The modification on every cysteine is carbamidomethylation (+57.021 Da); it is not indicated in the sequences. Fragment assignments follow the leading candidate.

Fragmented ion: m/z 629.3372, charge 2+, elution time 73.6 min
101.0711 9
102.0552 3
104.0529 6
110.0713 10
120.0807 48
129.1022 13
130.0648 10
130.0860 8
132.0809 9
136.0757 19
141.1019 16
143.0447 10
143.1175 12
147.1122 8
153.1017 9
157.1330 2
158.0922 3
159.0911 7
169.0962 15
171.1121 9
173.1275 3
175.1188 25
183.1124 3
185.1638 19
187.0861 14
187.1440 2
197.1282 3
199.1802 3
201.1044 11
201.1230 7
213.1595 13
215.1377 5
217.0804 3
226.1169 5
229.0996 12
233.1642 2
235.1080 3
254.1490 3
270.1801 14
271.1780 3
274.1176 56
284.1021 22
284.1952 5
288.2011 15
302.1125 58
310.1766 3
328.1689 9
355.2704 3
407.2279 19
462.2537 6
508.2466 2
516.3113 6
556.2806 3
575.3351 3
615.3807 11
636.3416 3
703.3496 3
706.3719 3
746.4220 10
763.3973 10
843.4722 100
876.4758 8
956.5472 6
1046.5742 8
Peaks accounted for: immonium E = 102.0552 | immonium M = 104.0529 | y1-NH3 = 158.0922 | immonium W = 159.0911 | y1 = 175.1188 | int PM-CO = 201.1044 | int PM = 229.0996 | y2-NH3 = 271.1780 | a2 = 274.1176 | b2-H2O = 284.1021 | y2 = 288.2011 | b2 = 302.1125 | int PMV = 328.1689 | y4 = 516.3113 | int PMVVE = 556.2806 | y5 = 615.3807 | y6 = 746.4220 | y7 = 843.4722 | y8 = 956.5472
Peptide call: DWIPMVVELR
Assignment confidence: firm, 99%
Other possibilities: n/a
Modified residues: none
Theoretical neutral mass: 1256.6587 Da
Precursor error: +0.9 ppm
Intensity explained: 49%
Source protein: FRAS1-related extracellular matrix protein 2 (FREM2, Q5SZK8)
Residues: 278-287
Organism: Homo sapiens

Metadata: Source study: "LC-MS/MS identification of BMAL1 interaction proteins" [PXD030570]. Biological source: Homo sapiens. Enzyme used for proteolysis: trypsin. Spectra were acquired by HCD fragmentation; the instrument was Q Exactive.